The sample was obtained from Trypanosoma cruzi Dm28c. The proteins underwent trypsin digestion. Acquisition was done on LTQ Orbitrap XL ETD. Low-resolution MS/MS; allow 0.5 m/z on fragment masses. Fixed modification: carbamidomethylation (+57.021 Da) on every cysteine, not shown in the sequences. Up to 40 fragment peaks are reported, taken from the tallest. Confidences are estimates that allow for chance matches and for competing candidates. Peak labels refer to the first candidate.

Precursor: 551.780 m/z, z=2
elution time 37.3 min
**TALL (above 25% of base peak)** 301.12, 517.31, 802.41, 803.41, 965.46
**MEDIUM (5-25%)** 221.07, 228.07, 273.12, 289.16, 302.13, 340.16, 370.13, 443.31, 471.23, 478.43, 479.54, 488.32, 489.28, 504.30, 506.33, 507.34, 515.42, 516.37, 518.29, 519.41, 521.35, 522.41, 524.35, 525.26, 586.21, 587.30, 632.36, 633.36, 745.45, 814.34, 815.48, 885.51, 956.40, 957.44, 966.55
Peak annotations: y3 289.16, y5 517.31, y6 632.36, y7 745.45, y8 802.41, y9 965.46, b2 301.12, b4 471.23, b5 586.21, b7 814.34, b8 885.51, b9 956.40, b3-H2O 340.16, a2 273.12, y5 M+1 518.29, b5 M+1 587.30, y6 M+1 633.36, y8 M+1 803.41, b7 M+1 815.48, b9 M+1 957.44, y9 M+1 966.55
Potential peptides: {"HYGIDIDAAK": 0.50, "HYGIDLDAAK": 0.50}
The I/L forms fit the peaks equally well.
Measured neutral mass: 1101.545 Da